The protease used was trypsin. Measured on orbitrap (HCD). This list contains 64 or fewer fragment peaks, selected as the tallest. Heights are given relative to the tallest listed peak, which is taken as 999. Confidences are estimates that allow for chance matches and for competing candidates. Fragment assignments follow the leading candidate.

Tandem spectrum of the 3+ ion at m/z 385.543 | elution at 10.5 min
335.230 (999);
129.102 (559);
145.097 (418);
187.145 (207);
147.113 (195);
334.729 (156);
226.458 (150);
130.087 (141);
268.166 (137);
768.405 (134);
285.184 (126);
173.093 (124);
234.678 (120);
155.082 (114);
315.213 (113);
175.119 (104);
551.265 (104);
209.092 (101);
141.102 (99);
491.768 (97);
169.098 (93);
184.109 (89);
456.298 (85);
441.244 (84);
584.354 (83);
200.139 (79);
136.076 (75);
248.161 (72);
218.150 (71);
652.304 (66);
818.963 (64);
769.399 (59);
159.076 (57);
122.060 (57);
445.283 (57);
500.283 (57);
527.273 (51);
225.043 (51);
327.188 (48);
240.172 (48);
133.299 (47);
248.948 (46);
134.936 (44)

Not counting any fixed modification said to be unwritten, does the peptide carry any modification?
Negative.

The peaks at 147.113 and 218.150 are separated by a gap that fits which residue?
The spacing of 71.037 matches alanine (A), whose residue mass is 71.037.

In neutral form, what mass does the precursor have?
Evaluating 3 × (m/z − 1.00728) gives 1153.607 Da.

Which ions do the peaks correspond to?
147.113 y1 | 218.150 y2 | 445.283 y5 | 327.188 y7²⁺ | 768.405 y8 | 441.244 y9²⁺ | 491.768 y10²⁺ | 173.093 b2 | 129.102 y1-H2O | 130.087 y1-NH3 | 200.139 y2-H2O | 155.082 b2-H2O | 145.097 a2

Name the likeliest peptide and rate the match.
TATLDAHGAVAK
Confidence: 99%

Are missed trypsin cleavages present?
Zero missed sites.

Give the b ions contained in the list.
b2.